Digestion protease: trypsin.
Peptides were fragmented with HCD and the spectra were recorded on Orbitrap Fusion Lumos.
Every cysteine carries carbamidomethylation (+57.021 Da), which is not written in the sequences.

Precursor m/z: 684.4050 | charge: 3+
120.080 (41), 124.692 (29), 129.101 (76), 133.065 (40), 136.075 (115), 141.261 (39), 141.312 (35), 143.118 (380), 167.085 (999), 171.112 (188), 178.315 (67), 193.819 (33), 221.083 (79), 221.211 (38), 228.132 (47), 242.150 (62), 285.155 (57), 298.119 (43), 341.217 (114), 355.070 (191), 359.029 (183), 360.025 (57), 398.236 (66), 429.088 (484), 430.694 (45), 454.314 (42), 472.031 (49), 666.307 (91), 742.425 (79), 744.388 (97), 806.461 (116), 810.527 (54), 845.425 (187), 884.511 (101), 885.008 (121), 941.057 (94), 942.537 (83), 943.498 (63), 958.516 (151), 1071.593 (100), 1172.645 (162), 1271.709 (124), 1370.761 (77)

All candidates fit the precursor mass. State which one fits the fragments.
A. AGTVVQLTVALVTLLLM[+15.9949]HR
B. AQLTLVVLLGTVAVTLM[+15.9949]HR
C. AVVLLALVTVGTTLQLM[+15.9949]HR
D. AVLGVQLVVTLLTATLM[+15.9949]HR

AVLGVQLVVTLLTATLM[+15.9949]HR (D). Ion types: b and y; matched: 0 for A, 1 for B, 2 for C and 13 for D.

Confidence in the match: 99%
Fragment assignments: a2 (143.118), b2 (171.112), internal GVQ (285.155), b4 (341.217), internal LGVQ (398.236), y13 2+ (742.425), y6 (744.388), y14 2+ (806.461), y7 (845.425), y16 2+ (884.511), y16 2+ isotope (885.008), y17 2+ (941.057), y8 (958.516), y9 (1071.593), y10 (1172.645), y11 (1271.709), y12 (1370.761)